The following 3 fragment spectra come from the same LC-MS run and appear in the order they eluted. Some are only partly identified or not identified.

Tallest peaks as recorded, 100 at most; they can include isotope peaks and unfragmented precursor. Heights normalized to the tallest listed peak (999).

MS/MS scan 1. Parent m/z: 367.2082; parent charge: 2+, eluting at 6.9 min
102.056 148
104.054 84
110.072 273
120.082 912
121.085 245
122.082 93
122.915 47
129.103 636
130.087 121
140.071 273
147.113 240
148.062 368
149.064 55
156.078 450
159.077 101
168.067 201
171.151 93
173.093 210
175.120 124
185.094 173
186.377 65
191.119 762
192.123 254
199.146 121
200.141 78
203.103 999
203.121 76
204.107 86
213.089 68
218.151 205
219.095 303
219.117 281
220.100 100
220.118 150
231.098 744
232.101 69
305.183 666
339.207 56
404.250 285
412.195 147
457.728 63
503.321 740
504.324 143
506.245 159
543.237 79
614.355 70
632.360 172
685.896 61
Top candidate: TEVVSAK
Confidence in the match: confident
Calculated mass: 732.4018 Da
Explained intensity: 49%
Assigned peaks:
ion	m/z
a2	203.103
b2	231.098
y5	503.321
y3	305.183
y1-H2O	129.103
y4	404.250
y1	147.113
y2	218.151
y6	632.360
Imm-E	102.056
y5 iso1	504.324
internal-VV	199.146
y1-NH3	130.087
internal-SA	159.077
internal-VV-CO	171.151
a2 iso1	204.107
y2-H2O	200.141
y6-H2O	614.355
b2 iso1	232.101
b2-H2O	213.089

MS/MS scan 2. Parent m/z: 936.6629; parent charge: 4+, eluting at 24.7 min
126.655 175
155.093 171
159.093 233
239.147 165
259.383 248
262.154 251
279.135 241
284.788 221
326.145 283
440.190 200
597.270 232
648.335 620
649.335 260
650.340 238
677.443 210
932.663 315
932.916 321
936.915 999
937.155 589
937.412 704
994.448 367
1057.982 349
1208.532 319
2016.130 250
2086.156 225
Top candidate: STHNSQATDTSQANWQGQQHGSSAENSQQKEESR
Confidence in the match: tentative
Assigned peaks:
ion	m/z
y5	648.335
y19++	1057.982
b3	326.145
y5 iso1	649.335
y2	262.154
Imm-W	159.093
b4	440.190

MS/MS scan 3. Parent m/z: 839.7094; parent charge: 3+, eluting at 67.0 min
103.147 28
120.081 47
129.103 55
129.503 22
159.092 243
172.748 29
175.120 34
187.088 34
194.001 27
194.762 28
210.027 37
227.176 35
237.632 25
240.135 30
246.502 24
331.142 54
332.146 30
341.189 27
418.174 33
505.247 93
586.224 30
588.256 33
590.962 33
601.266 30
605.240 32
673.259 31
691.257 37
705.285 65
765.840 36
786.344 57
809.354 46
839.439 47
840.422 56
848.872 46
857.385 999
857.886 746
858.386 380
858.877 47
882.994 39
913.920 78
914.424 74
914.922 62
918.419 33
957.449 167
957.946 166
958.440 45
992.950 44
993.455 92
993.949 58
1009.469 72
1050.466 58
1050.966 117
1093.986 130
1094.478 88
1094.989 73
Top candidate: not identified

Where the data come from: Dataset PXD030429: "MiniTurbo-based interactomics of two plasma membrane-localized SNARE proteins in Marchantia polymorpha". The sample comes from Marchantia polymorpha. Digestion was done with trypsin. The measurements used Q Exactive as the mass spectrometer and HCD for fragmentation.